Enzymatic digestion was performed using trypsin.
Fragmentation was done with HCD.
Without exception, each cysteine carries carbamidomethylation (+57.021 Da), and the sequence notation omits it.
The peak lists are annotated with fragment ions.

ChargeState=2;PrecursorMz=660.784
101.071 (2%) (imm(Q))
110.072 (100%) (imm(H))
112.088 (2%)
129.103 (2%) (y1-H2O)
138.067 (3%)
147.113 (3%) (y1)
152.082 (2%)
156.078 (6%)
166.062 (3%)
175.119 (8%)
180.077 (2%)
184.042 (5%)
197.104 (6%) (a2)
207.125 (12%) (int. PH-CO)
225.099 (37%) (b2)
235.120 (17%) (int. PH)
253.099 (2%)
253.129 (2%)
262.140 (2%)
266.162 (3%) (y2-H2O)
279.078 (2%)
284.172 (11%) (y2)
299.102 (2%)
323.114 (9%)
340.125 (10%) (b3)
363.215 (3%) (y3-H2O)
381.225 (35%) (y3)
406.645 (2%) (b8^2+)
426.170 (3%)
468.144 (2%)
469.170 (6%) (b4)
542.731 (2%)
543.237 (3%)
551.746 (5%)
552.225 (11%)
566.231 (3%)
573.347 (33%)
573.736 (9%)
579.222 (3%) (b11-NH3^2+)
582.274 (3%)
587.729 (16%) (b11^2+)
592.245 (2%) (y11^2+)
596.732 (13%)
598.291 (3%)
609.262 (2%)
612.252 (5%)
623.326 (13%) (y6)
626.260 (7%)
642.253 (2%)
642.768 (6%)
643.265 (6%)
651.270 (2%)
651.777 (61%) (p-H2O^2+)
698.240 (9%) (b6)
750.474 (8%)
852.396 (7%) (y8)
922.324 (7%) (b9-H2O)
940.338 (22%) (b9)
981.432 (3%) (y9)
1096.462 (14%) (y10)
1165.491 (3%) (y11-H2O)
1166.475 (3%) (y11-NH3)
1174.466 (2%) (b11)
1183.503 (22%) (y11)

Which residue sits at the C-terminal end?
Lysine, written K.

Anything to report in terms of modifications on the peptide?
No modification to report.

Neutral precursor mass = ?
Subtract 1.00728 from the m/z and multiply the result by 2: 1319.553 Da.

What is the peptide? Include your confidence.
1. HSDENDGGQPHK 0.99

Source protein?
Nuclear cap-binding protein subunit 1 (NCBP1, Q09161), residues 6 to 17.

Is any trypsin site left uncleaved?
No site was missed.